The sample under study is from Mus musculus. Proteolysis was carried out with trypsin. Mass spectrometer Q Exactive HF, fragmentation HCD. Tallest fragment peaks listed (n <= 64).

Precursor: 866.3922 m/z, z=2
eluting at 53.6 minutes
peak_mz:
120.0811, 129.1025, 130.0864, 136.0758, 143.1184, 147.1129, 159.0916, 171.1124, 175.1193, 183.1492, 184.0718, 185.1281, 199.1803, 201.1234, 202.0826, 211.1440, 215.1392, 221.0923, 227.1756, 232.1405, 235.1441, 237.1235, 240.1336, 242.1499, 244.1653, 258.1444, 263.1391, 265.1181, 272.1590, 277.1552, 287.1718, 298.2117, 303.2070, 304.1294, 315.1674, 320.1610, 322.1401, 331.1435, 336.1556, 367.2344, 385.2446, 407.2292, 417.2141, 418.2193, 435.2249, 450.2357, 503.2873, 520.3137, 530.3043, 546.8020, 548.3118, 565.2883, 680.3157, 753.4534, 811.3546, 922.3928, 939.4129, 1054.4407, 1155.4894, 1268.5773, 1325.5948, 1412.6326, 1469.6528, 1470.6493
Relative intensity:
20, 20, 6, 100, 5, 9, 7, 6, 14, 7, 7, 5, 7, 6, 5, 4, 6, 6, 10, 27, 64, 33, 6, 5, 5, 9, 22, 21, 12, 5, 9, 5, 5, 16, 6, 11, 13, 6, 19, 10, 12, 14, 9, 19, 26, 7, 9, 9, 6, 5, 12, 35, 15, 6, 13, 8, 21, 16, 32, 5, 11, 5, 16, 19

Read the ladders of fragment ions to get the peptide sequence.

The precursor's neutral mass is 1730.770 Da, given m/z 866.3922 and charge 2+.

The y ladder begins at 19.018 (water plus a proton) and is read from the C-terminus:
y1 175.1193: +156.1015 = R
y2 232.1405: +57.0212 = G
y3 418.2193: +186.0788 = W
y4 565.2883: +147.0690 = F
y5 680.3157: +115.0274 = D
y6 811.3546: +131.0389 = M
y7 939.4129: +128.0583 = Q
y8 1054.4407: +115.0278 = D
y9 1155.4894: +101.0487 = T
y10 1268.5773: +113.0879 = L/I
y11 1325.5948: +57.0175 = G
y12 1412.6326: +87.0378 = S
y13 1469.6528: +57.0202 = G
Between the last y ion and the whole peptide (MH+): 262.12 = a gap that could be V + Y

Reading from the N-terminal end, the b series starts at a proton (1.007):
b2 263.1391: +262.1318 = a gap that could be V + Y
b3 320.1610: +57.0219 = G

Combined: [262.1318]GSGLTDQMDFWGR. These steps give only the mass of each gap. Read L as L or I.

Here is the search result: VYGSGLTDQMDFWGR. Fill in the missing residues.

262.1318 Da is VY, whose residues add up to 262.132.
Whole peptide: calculated 1730.772 Da, measured 1730.770.

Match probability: 0.99
What each peak is: {"y1 +R": 175.1193, "y2 +G": 232.1405, "y3 +W": 418.2193, "y4 +F": 565.2883, "y5 +D": 680.3157, "y6 +M": 811.3546, "y7 +Q": 939.4129, "y8 +D": 1054.4407, "y9 +T": 1155.4894, "y10 +L": 1268.5773, "y11 +G": 1325.5948, "y12 +S": 1412.6326, "y13 +G": 1469.6528, "b2 +VY": 263.1391, "b3 +G": 320.1610, "y7-NH3": 922.3928, "a2": 235.1441, "int GL-CO": 143.1184, "int GL": 171.1124, "int GSG-H2O": 184.0718, "int GSG": 202.0826, "int LT": 215.1392, "int YG": 221.0923, "int SGL-H2O": 240.1336, "int SGL": 258.1444, "int GLT": 272.1590, "int GSGL": 315.1674, "imm. F": 120.0811, "imm. Y": 136.0758, "imm. W": 159.0916, "y13 iso1": 1470.6493}